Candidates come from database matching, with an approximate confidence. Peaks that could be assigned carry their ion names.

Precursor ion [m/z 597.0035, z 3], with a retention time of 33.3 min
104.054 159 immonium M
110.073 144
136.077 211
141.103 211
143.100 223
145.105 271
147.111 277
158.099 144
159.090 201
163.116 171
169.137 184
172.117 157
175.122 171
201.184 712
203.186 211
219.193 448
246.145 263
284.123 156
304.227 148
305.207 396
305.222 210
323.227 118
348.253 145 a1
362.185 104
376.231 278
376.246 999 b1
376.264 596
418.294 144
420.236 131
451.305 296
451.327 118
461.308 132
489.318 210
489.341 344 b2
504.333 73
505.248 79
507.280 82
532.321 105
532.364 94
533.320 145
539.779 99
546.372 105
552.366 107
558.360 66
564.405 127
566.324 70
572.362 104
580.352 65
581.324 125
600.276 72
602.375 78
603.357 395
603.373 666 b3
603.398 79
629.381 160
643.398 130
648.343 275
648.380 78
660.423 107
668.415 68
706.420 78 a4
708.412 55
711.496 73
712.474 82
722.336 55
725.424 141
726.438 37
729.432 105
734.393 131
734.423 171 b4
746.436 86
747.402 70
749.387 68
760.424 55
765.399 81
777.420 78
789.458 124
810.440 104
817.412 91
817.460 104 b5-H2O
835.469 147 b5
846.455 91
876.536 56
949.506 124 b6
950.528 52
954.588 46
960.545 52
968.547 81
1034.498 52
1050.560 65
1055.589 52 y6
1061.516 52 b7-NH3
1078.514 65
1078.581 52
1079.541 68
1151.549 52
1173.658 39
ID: [iTRAQ8plex]-ALNMTNELK[iTRAQ8plex]F - secure
PTMs: an iTRAQ 8-plex tag on the N-terminus and an iTRAQ 8-plex tag on K9; Elemental formula: C66[13C]14H133N19[15N]2O22S; Calculated mass: 1788.0065 Da; Share of listed intensity explained: 20%; Bond coverage: 6 of 9; Order not fixed by the main ion series: E7-F10

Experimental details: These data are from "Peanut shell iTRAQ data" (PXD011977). The biological material was derived from Arachis hypogaea. Sample conditions: run type: fraction series; material: shell; extract: high-pH reversed-phase peptide fraction; itraq channels: mixed treatment conditions. Digestion enzyme: trypsin. Spectra from TripleTOF 5600.